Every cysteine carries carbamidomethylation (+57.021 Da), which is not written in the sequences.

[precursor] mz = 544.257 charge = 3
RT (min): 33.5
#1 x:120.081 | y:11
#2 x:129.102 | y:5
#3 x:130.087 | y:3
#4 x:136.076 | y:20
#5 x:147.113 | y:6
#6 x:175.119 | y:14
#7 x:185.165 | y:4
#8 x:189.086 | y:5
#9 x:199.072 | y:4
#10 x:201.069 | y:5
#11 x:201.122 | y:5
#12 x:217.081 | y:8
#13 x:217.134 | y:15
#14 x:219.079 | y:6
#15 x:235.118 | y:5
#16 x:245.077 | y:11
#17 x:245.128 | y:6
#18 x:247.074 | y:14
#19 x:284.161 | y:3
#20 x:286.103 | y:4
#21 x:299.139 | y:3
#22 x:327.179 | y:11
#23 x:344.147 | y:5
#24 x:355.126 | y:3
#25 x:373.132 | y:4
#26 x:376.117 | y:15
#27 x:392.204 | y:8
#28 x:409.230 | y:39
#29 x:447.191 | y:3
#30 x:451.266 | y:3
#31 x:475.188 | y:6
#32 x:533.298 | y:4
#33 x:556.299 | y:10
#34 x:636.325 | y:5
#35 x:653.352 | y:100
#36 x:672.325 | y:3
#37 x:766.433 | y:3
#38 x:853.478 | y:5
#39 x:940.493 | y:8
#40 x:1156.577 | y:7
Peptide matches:
1. MDEVSESSIPFPHR, probability 0.99
Modified residues: none; Monoisotopic mass: 1629.7457 Da; Matched intensity: 81%; Bond coverage: 9 of 13; Order not fixed by the main ion series: M1-D2, S5-E6, P12-H13
Peak assignments:
- 175.119: y1 +R
- 409.230: y3 +PH
- 556.299: y4 +F
- 653.352: y5 +P
- 327.179: y5^2+
- 766.433: y6 +I
- 940.493: y8 +SS
- 1156.577: y10 +SE
- 247.074: b2 +MD
- 376.117: b3 +E
- 475.188: b4 +V
- 392.204: y3-NH3
- 636.325: y5-NH3
- 219.079: a2
- 447.191: a4
- 189.086: int(SE-CO)
- 199.072: int(SE-H2O)
- 201.122: int(SI)
- 217.081: int(SE)
- 217.134: int(PF-CO)
- 235.118: int(PH)
- 245.077: int(DE)
- 245.128: int(PF)
- 344.147: int(DEV)
- 120.081: imm(F)

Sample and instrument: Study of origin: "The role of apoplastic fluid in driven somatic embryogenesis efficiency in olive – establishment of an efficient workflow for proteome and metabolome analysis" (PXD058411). Material from Olea europaea subsp. europaea was analysed. Conditioned medium centrifuged, filtered (0.45/0.22 µm), lyophilized, TCA/acetone precipitated (or loaded directly), S-Trap trypsin digestion, C18 StageTip cleanup; nanoLC on 50 cm C18, 90 min gradient, Orbitrap Exploris 240 positive DDA top20 HCD. Sample conditions: strain: cultivar Galega vulgar, embryogenic line; material: conditioned culture medium (secretome). Enzyme used for proteolysis: trypsin. Source instrument: Orbitrap Exploris 240.